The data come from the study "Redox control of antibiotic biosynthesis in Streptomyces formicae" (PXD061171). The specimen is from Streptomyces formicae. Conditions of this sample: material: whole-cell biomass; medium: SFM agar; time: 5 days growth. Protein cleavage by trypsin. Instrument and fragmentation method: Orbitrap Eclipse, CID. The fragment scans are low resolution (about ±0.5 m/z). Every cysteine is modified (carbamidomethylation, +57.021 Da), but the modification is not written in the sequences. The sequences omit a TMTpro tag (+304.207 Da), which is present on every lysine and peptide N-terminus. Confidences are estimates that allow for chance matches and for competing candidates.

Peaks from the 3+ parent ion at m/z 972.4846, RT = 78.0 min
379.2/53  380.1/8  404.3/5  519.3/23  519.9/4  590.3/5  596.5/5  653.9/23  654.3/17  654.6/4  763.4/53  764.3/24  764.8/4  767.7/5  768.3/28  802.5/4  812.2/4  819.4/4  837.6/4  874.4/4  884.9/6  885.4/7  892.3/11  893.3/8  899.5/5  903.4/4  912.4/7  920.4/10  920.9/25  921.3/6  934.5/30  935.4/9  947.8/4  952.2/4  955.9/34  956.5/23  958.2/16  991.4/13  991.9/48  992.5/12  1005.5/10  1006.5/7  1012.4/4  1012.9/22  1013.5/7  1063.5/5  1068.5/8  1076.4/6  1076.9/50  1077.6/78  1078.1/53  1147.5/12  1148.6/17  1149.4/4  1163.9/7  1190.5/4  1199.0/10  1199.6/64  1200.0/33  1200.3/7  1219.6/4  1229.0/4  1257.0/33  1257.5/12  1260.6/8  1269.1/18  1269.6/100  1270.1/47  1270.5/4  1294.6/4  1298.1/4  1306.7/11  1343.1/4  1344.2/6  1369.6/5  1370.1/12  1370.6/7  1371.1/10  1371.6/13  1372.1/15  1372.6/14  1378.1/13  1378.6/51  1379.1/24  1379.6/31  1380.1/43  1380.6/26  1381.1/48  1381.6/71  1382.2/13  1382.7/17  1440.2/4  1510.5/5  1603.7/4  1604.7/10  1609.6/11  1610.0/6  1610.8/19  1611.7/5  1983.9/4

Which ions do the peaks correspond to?
ion	m/z
y(3)	379.2
y(7)	763.4
y(8)	892.3
y(9)	1005.5
y(10)	1076.4
y(11)	1147.5
y(12)	1294.6
y(13)	1381.6
y(15)	1609.6
y(18)++	991.9
y(22)++	1199.6
y(23)++	1257.0
b(1)	404.3
b(2)	519.3
b(3)	590.3
b(5)	819.4
b(6)	934.5
b(8)++	596.5
b(9)	1306.7
b(9)++	653.9
b(11)++	768.3
b(13)++	885.4
b(14)++	920.9
b(15)++	955.9
b(16)++	1012.9
b(17)++	1076.9
b(21)++	1269.6
b(22)++	1298.1
b(23)++	1371.6
y(8)-H2O	874.4
b(17)-NH3++ or b(17)-H2O++	1068.5
y(3) M+1	380.1
y(7) M+1	764.3
y(8) M+1	893.3
b(6) M+1	935.4
y(9) M+1	1006.5

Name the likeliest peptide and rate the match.
* VDATQDRTDVESFAALEPTADGFR | firm, 99%

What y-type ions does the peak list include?
y3, y7, y8, y9, y10, y11, y12, y13, y15, y18, y22 and y23.

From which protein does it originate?
Catalase-peroxidase (katG, A0A291Q0V3), residues 570 to 593.

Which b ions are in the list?
b1, b2, b3, b5, b6, b8, b9, b11, b13, b14, b15, b16, b17, b21, b22 and b23.